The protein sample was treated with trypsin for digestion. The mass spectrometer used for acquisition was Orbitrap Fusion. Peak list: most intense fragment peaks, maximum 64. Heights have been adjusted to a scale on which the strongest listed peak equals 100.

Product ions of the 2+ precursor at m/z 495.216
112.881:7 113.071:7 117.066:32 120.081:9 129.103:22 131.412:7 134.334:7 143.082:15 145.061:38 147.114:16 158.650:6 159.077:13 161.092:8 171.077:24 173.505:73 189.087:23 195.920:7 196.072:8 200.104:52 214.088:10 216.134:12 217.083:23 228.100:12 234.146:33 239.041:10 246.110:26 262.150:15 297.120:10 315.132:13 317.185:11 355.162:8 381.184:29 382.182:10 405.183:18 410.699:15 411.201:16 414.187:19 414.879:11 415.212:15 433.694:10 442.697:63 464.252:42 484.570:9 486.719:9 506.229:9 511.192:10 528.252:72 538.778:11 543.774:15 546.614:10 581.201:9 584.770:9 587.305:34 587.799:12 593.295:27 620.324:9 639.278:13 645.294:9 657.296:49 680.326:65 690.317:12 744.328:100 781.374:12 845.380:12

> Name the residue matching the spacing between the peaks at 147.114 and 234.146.
The spacing of 87.032 matches serine (S), whose residue mass is 87.032.

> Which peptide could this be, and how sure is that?
SGTSEFM(ox)SK (99%)

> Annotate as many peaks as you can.
744.328 (y6); 528.252 (y4); 680.326 (y6-CH4SO); 442.697 (y8-H2O 2+); 657.296 (y5); 464.252 (y4-CH4SO); 145.061 (b2); 234.146 (y2); 117.066 (a2); 381.184 (y3); 593.295 (y5-CH4SO); 246.110 (b3); 171.077 (internal TS-H2O); 217.083 (internal SE); 189.087 (internal TS); 129.103 (y1-H2O); 414.187 (y7-H2O 2+); 147.114 (y1); 639.278 (y5-H2O); 159.077 (internal GT); 315.132 (b4-H2O); 228.100 (b3-H2O); 845.380 (y7); 216.134 (y2-H2O); 781.374 (y7-CH4SO); 317.185 (y3-CH4SO); 511.192 (internal SEFM(ox)); 120.081 (Imm-F); 161.092 (internal TS-CO)

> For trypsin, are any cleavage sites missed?
None were missed.